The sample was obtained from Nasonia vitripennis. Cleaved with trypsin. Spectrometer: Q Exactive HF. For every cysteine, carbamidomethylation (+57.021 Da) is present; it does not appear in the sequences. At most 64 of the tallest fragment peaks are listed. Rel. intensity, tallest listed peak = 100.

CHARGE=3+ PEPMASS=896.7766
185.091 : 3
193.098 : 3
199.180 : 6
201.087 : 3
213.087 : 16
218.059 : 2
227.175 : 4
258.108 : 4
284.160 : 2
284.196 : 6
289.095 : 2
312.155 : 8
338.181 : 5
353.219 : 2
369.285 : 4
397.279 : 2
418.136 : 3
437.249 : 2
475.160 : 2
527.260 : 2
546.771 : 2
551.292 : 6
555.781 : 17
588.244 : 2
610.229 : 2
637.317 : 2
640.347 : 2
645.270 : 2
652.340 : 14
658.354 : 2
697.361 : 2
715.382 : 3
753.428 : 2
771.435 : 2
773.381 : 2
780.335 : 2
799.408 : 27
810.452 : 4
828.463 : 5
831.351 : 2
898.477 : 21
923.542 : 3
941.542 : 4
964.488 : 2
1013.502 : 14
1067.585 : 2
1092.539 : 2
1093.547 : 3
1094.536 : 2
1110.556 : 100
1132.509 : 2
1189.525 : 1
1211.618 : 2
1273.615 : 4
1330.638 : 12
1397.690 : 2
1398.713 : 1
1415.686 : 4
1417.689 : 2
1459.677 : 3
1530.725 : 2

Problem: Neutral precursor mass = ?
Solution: Evaluating 3 × (m/z − 1.00728) gives 2687.308 Da.

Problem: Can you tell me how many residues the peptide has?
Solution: Residues: 24.

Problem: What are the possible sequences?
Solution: LIGISTWGIGCAEGYPDVFTNVYR
Posterior probability: 99%

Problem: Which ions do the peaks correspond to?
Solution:
185.09  int PD-CO
199.18  a2
201.09  int AE
213.09  int PD
218.06  int GC
227.18  b2
258.11  int AEG
284.20  b3
289.10  int GCA
312.16  int PDV
338.18  y2
369.29  a4
397.28  b4
418.14  int GCAE
437.25  y3
546.77  y9-H2O++
551.29  y4
555.78  y9++
637.32  y10++
652.34  y5
753.43  b7-H2O
771.44  b7
799.41  y6
810.45  b8-H2O
828.46  b8
898.48  y7
941.54  b9
1013.50  y8
1092.54  y9-H2O
1093.55  y9-H2O iso1
1110.56  y9
1211.62  b12-H2O
1273.62  y10
1330.64  y11
1397.69  b14-H2O
1415.69  b14
1459.68  y12
1530.73  y13

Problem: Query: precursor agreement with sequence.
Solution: Theory gives m/z 896.7757; the error is then +1.0 ppm.